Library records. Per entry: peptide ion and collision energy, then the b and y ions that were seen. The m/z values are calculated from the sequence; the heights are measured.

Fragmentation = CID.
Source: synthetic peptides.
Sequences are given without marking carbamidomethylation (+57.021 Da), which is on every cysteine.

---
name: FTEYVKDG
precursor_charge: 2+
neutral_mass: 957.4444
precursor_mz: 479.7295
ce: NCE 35
mz_values: [191.066,249.123,319.161,355.671,378.166,406.195,418.230,442.213,541.229,581.293,640.298,710.336,768.393,811.383]
intensity_values: [0.050,0.400,0.190,0.020,0.090,0.050,0.180,0.090,0.090,0.400,0.130,1.000,0.040,0.140]
label: ["y(2)","b(2)","y(3)","y(6)(2+)","b(3)","y(7)(2+)","y(4)","b(7)(2+)","b(4)","y(5)","b(5)","y(6)","b(6)","y(7)"]

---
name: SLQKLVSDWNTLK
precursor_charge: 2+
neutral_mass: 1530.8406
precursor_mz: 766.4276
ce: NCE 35
mz_values: [260.197,329.182,361.245,432.217,457.277,475.287,570.361,586.309,602.340,636.833,661.367,666.370,669.429,693.375,722.912,756.461,776.394,863.426,871.488,962.494,1057.568,1075.578,1171.611,1203.673,1272.658,1385.742]
intensity_values: [0.030,0.090,0.120,0.010,0.070,0.070,0.190,0.680,0.020,0.150,0.890,0.030,0.470,0.050,0.030,0.220,0.160,1.000,0.710,0.810,0.110,0.570,0.400,0.210,0.130,0.290]
label: ["y(2)","b(3)","y(3)","y(7)(2+)","b(4)","y(4)","b(5)","b(10)(2+)","y(10)(2+)","b(11)(2+)","y(5)","y(11)(2+)","b(6)","b(12)(2+)","y(12)(2+)","b(7)","y(6)","y(7)","b(8)","y(8)","b(9)","y(9)","b(10)","y(10)","b(11)","b(12)"]

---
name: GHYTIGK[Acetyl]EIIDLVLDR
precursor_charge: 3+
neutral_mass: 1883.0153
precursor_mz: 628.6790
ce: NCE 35
mz_values: [286.645,290.146,308.195,358.151,365.708,400.208,403.230,422.250,459.199,464.730,478.792,502.298,521.272,543.314,572.283,577.814,615.382,635.327,656.877,691.869,713.419,730.409,741.404,763.943,797.946,799.410,843.493,845.475,855.459,928.452,956.578,1041.536,1085.620,1154.620,1255.726,1269.647]
intensity_values: [0.010,0.420,0.020,0.040,0.030,0.100,0.770,0.080,0.070,0.280,0.060,0.600,0.690,0.120,0.140,0.970,0.280,0.100,0.020,0.830,0.040,0.720,1.000,0.010,0.860,0.330,0.490,0.040,0.210,0.160,0.090,0.140,0.060,0.020,0.010,0.030]
label: ["b(5)(2+)","y(2)","y(5)(2+)","b(3)","y(6)(2+)","b(7)(2+)","y(3)","y(7)(2+)","b(4)","b(8)(2+)","y(8)(2+)","y(4)","b(9)(2+)","y(9)(2+)","b(5)","b(10)(2+)","y(5)","b(11)(2+)","y(11)(2+)","b(12)(2+)","y(12)(2+)","y(6)","b(13)(2+)","y(13)(2+)","b(14)(2+)","b(7)","y(7)","y(14)(2+)","b(15)(2+)","b(8)","y(8)","b(9)","y(9)","b(10)","y(10)","b(11)"]

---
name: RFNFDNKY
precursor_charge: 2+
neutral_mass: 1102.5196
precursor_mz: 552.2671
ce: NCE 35
mz_values: [182.081,304.177,310.176,340.661,397.683,418.220,424.219,461.730,539.246,565.288,680.315,794.358,922.453]
intensity_values: [0.080,0.050,0.070,0.040,0.020,0.190,0.380,0.080,0.010,0.220,1.000,0.350,0.180]
label: ["y(1)","b(2)","y(2)","b(5)(2+)","b(6)(2+)","b(3)","y(3)","b(7)(2+)","y(4)","b(4)","b(5)","b(6)","b(7)"]

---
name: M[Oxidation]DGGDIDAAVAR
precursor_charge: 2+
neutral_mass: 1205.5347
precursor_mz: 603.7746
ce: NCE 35
mz_values: [175.119,246.156,263.070,301.666,320.091,345.224,358.208,377.113,415.722,416.262,444.233,472.743,487.299,492.139,530.257,715.410,720.250,791.288,830.437,862.325,887.458,944.480,961.393,1032.430,1059.506]
intensity_values: [0.130,0.340,0.230,0.040,0.090,0.320,0.050,0.160,0.120,0.340,0.300,0.180,1.000,0.370,0.070,0.680,0.240,0.180,0.350,0.150,0.360,0.700,0.220,0.210,0.090]
label: ["y(1)","y(2)","b(2)","y(6)(2+)","b(3)","y(3)","y(7)(2+)","b(4)","y(8)(2+)","y(4)","y(9)(2+)","y(10)(2+)","y(5)","b(5)","y(11)(2+)","y(7)","b(7)","b(8)","y(8)","b(9)","y(9)","y(10)","b(10)","b(11)","y(11)"]

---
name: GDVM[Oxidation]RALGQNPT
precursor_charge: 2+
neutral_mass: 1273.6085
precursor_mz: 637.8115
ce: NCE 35
mz_values: [217.118,331.161,419.159,459.220,472.735,502.253,516.241,529.756,551.787,575.261,578.282,629.325,646.298,700.362,759.382,816.403,856.464,944.462,1003.499,1058.505]
intensity_values: [0.390,0.380,0.020,0.050,0.010,0.020,0.440,0.210,0.160,0.060,0.390,0.760,0.110,0.060,1.000,0.110,0.060,0.910,0.020,1.000]
label: ["y(2)","y(3)","b(4)","y(4)","b(9)(2+)","y(9)(2+)","y(5)","b(10)(2+)","y(10)(2+)","b(5)","b(11)(2+)","y(6)","b(6)","y(7)","b(7)","b(8)","y(8)","b(9)","y(9)","b(10)"]

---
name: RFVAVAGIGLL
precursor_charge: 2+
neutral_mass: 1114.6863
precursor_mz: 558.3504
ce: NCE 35
mz_values: [245.186,302.207,304.177,403.245,407.750,415.292,436.261,472.313,474.282,492.803,543.350,573.351,642.419,644.388,701.409,713.456,814.493,871.515,984.599]
intensity_values: [0.020,0.070,0.030,0.020,0.050,0.020,0.240,0.110,0.030,1.000,0.260,0.200,0.020,0.100,0.040,0.020,0.230,0.290,0.050]
label: ["y(2)","y(3)","b(2)","b(3)","b(8)(2+)","y(4)","b(9)(2+)","y(5)","b(4)","b(10)(2+)","y(6)","b(5)","y(7)","b(6)","b(7)","y(8)","b(8)","b(9)","b(10)"]

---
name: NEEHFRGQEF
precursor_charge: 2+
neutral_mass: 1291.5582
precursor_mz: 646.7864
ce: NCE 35
mz_values: [244.093,295.129,373.135,407.186,435.696,460.722,480.209,499.726,510.194,525.244,564.247,589.765,636.310,657.263,783.378,813.364,870.385,920.437,998.444,1049.480,1127.486]
intensity_values: [0.080,0.040,0.100,0.010,0.020,0.220,0.020,0.300,0.170,0.210,1.000,0.070,0.190,0.070,0.510,0.160,0.030,0.440,0.110,0.180,0.020]
label: ["b(2)","y(2)","b(3)","b(6)(2+)","b(7)(2+)","y(7)(2+)","y(4)","b(8)(2+)","b(4)","y(8)(2+)","b(9)(2+)","y(9)(2+)","y(5)","b(5)","y(6)","b(6)","b(7)","y(7)","b(8)","y(8)","b(9)"]

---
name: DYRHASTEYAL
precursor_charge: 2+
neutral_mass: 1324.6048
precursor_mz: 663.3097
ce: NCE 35
mz_values: [203.139,366.202,416.191,435.199,480.712,562.244,572.258,596.293,597.762,605.796,643.295,730.327,831.374,891.421,960.417,1123.480]
intensity_values: [0.010,0.020,0.010,0.030,0.290,0.720,0.030,0.060,1.000,0.120,0.090,0.060,0.030,0.020,0.130,0.040]
label: ["y(2)","y(3)","b(7)(2+)","b(3)","b(8)(2+)","b(9)(2+)","b(4)","y(5)","b(10)(2+)","y(10)(2+)","b(5)","b(6)","b(7)","y(8)","b(8)","b(9)"]

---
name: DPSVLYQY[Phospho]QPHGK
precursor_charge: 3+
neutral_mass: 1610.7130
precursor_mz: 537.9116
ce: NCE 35
mz_values: [171.100,204.134,213.087,300.119,341.193,399.187,405.171,438.246,469.200,512.271,550.732,566.305,607.274,656.808,675.335,700.324,704.800,733.311,748.850,803.393,809.334,937.393,1100.456]
intensity_values: [0.010,0.050,0.140,0.070,0.020,0.070,0.100,0.140,0.130,0.310,0.410,0.080,1.000,0.290,0.060,0.870,0.040,0.030,0.040,0.040,0.160,0.040,0.020]
label: ["y(3)(2+)","y(2)","b(2)","b(3)","y(3)","b(4)","y(6)(2+)","y(4)","y(7)(2+)","b(5)","y(8)(2+)","y(5)","y(9)(2+)","y(10)(2+)","b(6)","y(11)(2+)","b(11)(2+)","b(12)(2+)","y(12)(2+)","b(7)","y(6)","y(7)","y(8)"]

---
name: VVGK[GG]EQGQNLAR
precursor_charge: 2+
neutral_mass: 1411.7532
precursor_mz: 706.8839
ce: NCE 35
mz_values: [246.156,359.240,473.283,498.303,579.305,584.309,601.342,607.815,627.346,657.350,658.363,755.405,786.422,812.426,915.464,940.485,1054.528,1167.612,1214.624,1238.649]
intensity_values: [0.070,0.060,0.160,0.120,0.140,0.010,0.070,1.000,0.110,0.110,0.400,0.120,0.310,0.020,0.450,0.060,0.030,0.060,0.110,0.070]
label: ["y(2)","y(3)","y(4)","b(4)","y(9)(2+)","b(10)(2+)","y(5)","y(10)(2+)","b(5)","y(11)(2+)","y(6)","b(6)","y(7)","b(7)","y(8)","b(8)","b(9)","b(10)","y(10)","b(11)"]

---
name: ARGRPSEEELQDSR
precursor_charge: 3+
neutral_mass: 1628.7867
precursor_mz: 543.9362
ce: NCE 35
mz_values: [262.151,377.701,442.223,506.744,538.321,618.321,627.315,684.829,701.831]
intensity_values: [0.250,0.010,0.020,0.020,0.020,0.020,0.010,1.000,0.010]
label: ["y(2)","b(7)(2+)","b(8)(2+)","b(9)(2+)","b(5)","y(5)","b(11)(2+)","b(12)(2+)","y(12)(2+)"]

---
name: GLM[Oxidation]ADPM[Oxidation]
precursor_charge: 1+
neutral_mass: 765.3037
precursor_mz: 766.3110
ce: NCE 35
mz_values: [263.106,318.148,378.133,389.185,449.170,504.212,596.205,601.265]
intensity_values: [1.000,0.050,0.100,0.030,0.060,0.470,0.210,0.090]
label: ["y(2)","b(3)","y(3)","b(4)","y(4)","b(5)","y(5)","b(6)"]